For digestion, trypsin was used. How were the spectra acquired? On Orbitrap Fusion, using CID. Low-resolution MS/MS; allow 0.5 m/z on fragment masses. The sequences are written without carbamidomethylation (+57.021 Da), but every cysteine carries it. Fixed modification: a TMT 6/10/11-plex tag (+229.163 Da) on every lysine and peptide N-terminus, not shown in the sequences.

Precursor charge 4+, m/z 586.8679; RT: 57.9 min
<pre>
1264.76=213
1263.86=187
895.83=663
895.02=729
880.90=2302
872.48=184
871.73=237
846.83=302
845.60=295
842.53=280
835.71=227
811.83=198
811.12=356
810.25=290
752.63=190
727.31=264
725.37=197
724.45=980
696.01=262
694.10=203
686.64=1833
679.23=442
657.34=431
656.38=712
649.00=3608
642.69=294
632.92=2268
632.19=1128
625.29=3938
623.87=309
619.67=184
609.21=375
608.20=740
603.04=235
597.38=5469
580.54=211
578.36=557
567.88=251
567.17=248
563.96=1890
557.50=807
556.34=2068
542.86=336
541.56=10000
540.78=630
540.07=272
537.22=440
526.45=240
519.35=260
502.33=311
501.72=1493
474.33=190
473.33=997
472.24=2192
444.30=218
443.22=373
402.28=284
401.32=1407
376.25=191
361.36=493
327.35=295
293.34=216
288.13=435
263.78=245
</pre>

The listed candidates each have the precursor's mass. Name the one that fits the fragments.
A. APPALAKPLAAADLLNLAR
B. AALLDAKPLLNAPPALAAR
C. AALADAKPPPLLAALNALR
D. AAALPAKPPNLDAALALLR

D (AAALPAKPPNLDAALALLR). Matches among the b and y ions: 7 for A, 3 for B, 11 for C and 19 for D.

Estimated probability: 99%
Assigned peaks:
288.13  y2
401.32  y3
472.24  y4
293.34  y5++
656.38  y6
842.53  y8
632.19  y12++
811.12  y13++
895.02  y15++
597.38  y15+++
443.22  b3
556.34  b4
724.45  b6
541.56  b7++
880.90  b14++
686.64  b10-H2O++
402.28  y3 M+1
557.50  b4 M+1
725.37  b6 M+1